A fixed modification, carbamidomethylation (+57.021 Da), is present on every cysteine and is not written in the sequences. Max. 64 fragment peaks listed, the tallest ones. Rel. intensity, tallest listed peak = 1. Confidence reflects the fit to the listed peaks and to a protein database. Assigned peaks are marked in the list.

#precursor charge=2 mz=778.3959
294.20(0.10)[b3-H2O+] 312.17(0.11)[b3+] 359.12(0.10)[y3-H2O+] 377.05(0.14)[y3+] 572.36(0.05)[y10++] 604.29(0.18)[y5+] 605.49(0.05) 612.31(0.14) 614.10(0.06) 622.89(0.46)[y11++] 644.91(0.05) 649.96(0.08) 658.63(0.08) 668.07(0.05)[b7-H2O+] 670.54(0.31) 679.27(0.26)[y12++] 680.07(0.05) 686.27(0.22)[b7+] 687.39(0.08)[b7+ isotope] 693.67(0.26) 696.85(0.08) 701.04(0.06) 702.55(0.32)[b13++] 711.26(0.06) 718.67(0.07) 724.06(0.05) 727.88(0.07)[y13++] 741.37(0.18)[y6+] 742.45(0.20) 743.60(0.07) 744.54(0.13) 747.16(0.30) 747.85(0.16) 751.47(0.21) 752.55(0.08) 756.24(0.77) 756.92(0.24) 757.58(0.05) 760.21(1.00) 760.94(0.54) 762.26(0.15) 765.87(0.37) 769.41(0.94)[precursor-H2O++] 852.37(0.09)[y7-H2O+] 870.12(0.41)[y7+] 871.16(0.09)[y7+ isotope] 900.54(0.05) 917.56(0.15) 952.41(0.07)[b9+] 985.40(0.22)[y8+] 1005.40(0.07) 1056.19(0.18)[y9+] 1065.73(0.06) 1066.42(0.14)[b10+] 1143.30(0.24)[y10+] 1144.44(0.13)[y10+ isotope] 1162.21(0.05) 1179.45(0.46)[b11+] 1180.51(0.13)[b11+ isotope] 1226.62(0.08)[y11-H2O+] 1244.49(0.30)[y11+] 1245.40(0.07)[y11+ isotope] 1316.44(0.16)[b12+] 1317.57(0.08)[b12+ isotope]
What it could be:
1. TPLTSADEHNIHSK(+6.02) - 99%
Mods: a heavy SILAC label on K14; Elemental formula: C59[13C]6H104N20O24; Calculated mass: 1554.7734 Da; Precursor mass error: +2.5 ppm; Intensity explained: 50%; Bond coverage: 13 of 13; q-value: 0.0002; Measured neutral mass: 1554.777 Da

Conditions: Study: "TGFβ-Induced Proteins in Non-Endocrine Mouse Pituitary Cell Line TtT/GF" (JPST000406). The origin of the sample is Mus musculus. Experimental condition: strain: TtT/GF; material: cultured cells; silac mix: vehicle (light) and SB431542 TGFβ receptor I inhibitor (heavy); fraction: fraction 13. The peptides result from digestion with trypsin. Measured on LTQ Orbitrap. The fragment scans are low resolution (about ±0.5 m/z).